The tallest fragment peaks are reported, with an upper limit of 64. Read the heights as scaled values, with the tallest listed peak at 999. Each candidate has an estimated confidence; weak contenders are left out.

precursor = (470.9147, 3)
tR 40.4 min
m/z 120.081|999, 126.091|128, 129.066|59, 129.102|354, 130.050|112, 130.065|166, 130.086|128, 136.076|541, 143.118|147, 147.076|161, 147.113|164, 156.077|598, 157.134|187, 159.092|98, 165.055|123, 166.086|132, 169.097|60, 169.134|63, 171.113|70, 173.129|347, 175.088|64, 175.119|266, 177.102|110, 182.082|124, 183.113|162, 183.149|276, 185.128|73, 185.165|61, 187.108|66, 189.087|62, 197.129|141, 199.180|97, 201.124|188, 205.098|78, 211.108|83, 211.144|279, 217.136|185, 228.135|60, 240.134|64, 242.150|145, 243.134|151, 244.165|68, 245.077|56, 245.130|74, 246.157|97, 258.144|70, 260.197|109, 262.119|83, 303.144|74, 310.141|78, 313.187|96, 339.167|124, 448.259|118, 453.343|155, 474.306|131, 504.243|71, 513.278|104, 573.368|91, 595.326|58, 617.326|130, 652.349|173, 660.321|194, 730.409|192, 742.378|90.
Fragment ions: 147.113 = y1, 260.197 = y2, 448.259 = y4, 595.326 = y5, 652.349 = y6, 258.144 = b2, 660.321 = b6, 129.102 = y1-H2O, 130.086 = y1-NH3, 240.134 = b2-H2O, 262.119 = GFG internal, 120.081 = imm F
Peptide candidates:
1) KESISDVGFGMLK 98%
Molecular formula: C62H103N15O20S
Precursor error: -0.1 ppm
Intensity explained: 26%
Backbone bonds with an ion: 7 of 12
Precursor neutral mass: 1409.722 Da
Cleavage: one end was not made by the enzyme
Order not fixed by the main ion series: K1-E2, S3-D6, G10-M11

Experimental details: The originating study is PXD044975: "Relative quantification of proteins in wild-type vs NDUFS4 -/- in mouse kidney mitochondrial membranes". Taxon: Mus musculus. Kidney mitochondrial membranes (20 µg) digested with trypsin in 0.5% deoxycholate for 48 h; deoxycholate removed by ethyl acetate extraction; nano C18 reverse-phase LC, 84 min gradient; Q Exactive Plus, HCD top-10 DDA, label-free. Experimental condition: material: kidney mitochondrial membranes; genotype: wild type; health: healthy; time: age 4-5 weeks. Protease for the digest: trypsin. Which fragmentation method? HCD.